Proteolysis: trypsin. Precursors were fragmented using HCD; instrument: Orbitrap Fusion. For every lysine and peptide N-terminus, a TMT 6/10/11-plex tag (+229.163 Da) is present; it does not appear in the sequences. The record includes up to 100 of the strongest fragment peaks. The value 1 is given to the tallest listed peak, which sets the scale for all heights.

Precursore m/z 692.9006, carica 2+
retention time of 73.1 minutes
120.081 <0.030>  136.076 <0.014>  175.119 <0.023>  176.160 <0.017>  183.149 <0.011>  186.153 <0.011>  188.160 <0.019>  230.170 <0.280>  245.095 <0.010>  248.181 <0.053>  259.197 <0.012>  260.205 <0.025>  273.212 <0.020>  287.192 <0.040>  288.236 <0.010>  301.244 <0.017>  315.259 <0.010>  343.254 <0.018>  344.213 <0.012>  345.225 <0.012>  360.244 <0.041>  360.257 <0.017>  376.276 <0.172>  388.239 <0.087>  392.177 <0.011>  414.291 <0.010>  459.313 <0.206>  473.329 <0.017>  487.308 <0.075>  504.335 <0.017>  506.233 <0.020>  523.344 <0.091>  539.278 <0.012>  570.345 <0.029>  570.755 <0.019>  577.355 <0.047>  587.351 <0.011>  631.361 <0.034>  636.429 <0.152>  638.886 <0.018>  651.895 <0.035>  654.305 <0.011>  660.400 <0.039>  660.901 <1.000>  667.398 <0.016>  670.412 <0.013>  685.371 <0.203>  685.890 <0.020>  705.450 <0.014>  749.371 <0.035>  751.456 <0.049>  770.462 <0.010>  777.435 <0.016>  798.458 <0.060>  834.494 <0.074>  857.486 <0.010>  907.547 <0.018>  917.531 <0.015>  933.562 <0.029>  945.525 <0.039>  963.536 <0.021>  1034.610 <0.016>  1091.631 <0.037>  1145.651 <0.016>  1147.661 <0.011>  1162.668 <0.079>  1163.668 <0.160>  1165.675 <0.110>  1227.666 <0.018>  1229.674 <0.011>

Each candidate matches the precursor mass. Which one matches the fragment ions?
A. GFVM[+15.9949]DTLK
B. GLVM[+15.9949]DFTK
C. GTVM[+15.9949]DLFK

Option: C; peptide: GTVM[+15.9949]DLFK.

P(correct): 0.99
Explained peaks:
660.901  parent-CH4SO²⁺
230.170  intact tag
459.313  a3
685.371  b5-CH4SO
376.276  y1
636.429  y3
523.344  y2
388.239  b2
487.308  b3
834.494  y5-CH4SO
798.458  b6-CH4SO
751.456  y4
360.244  a2
287.192  b1
945.525  b7-CH4SO
749.371  b5
120.081  Imm-F
570.345  b4-CH4SO
933.562  y6-CH4SO
1034.610  y7-CH4SO
259.197  a1